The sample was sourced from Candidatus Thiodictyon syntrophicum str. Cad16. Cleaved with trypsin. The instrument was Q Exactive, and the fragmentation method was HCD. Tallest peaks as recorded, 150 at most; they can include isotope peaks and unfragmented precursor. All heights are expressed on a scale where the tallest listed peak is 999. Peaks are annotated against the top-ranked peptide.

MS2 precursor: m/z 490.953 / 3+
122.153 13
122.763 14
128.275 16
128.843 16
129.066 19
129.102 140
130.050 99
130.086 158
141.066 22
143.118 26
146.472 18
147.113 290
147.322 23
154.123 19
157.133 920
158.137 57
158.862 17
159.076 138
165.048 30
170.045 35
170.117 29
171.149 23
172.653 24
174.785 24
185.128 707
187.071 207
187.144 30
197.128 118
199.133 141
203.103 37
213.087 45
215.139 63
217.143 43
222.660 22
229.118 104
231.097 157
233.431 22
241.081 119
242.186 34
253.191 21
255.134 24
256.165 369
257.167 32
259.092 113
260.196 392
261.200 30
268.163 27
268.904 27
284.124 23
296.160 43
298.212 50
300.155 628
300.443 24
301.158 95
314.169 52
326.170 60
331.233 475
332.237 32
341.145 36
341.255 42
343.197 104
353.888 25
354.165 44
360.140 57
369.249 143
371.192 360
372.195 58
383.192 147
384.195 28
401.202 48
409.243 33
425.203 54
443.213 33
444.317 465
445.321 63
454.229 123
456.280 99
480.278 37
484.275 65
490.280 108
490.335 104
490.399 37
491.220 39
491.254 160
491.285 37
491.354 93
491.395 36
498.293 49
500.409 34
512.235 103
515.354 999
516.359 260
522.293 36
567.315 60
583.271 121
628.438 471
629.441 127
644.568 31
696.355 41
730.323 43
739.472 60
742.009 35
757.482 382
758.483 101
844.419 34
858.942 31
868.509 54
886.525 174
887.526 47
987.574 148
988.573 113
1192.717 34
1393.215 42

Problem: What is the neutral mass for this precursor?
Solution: The expression (m/z − 1.00728) × 3 evaluates to 1469.837 Da.

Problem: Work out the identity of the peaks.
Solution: 147.113 -> y1 +K; 260.196 -> y2 +L; 331.233 -> y3 +A; 444.317 -> y4 +L; 222.660 -> y4^2+; 515.354 -> y5 +A; 628.438 -> y6 +I; 757.482 -> y7 +E; 886.525 -> y8 +E; 987.574 -> y9 +T; 185.128 -> b2 +AL; 300.155 -> b3 +D; 371.192 -> b4 +A; 484.275 -> b5 +L; 129.102 -> y1-H2O; 130.086 -> y1-NH3; 242.186 -> y2-H2O; 739.472 -> y7-H2O; 868.509 -> y8-H2O; 567.315 -> b6-H2O; 696.355 -> b7-H2O; 157.133 -> a2; 343.197 -> a4; 456.280 -> a5; 159.076 -> int(DA-CO); 187.071 -> int(DA); 187.144 -> int(LT-CO); 197.128 -> int(LT-H2O); 203.103 -> int(TE-CO); 213.087 -> int(TE-H2O); 215.139 -> int(LT); 229.118 -> int(LD); 231.097 -> int(TE); 241.081 -> int(EE-H2O); 256.165 -> int(ALA); 259.092 -> int(EE); 296.160 -> int(EIA-H2O); 298.212 -> int(IAL); 314.169 -> int(EIA); 360.140 -> int(TEE); 369.249 -> int(IALA); 401.202 -> int(DALT); 443.213 -> int(EEIA); 158.137 -> a2 isotope; 257.167 -> int(ALA) isotope; 261.200 -> y2 isotope; 301.158 -> b3 isotope; 332.237 -> y3 isotope; 372.195 -> b4 isotope; 445.321 -> y4 isotope; 516.359 -> y5 isotope; 629.441 -> y6 isotope; 758.483 -> y7 isotope; 887.526 -> y8 isotope; 988.573 -> y9 isotope

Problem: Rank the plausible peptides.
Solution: ALDALTEEIALALK
Assignment confidence: near certain

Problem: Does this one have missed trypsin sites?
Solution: Missed sites: 0.

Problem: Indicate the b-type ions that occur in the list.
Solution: b2, b3, b4 and b5.

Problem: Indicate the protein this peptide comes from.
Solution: DNA-binding protein HU (THSYN_17760, A0A2K8UAP5), residues 24 to 37.